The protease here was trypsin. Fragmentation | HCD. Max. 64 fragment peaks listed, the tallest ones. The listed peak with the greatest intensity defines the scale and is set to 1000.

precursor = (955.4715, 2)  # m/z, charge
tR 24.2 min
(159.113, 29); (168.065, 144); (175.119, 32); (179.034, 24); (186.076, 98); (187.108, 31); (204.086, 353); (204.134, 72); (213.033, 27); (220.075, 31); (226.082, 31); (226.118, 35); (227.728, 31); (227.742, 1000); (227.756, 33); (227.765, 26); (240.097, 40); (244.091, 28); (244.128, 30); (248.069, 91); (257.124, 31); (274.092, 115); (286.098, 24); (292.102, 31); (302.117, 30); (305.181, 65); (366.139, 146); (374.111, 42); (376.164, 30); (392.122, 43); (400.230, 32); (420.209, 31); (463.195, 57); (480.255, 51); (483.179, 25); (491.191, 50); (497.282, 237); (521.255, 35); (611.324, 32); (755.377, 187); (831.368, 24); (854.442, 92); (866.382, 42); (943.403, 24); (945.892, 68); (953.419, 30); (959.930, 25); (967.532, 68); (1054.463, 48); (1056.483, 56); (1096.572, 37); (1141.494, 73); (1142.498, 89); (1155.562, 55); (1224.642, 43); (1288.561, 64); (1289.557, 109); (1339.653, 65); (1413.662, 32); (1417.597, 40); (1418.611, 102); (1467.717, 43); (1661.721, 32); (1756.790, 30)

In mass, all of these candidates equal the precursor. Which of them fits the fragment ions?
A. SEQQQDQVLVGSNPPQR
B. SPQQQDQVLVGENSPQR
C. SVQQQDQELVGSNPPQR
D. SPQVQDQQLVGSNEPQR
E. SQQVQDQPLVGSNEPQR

Answer: C, SVQQQDQELVGSNPPQR.

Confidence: confident
Peak annotations:
y1: 175.119
y3: 400.230
y4: 497.282
y5: 611.324
y7: 755.377
y8: 854.442
y9: 967.532
y10: 1096.572
y11: 1224.642
y12: 1339.653
y13: 1467.717
b2: 187.108
b8: 943.403
b9: 1056.483
b10: 1155.562
b13: 1413.662
y4-NH3: 480.255
a2: 159.113
internal VGS-H2O: 226.118
internal VGS: 244.128
Another precursor seems to contribute: SC(cam)SGVEFSTSGSSNTDTGK, 2+, precursor 954.40. Ions: y2 204.134, b2 248.069, y3 305.181, b4 392.122, y4 420.209, b5 491.191, y5 521.255, y9 866.382, y10 953.419, y11 1054.463, y12 1141.494, y13 1288.561, y14 1417.597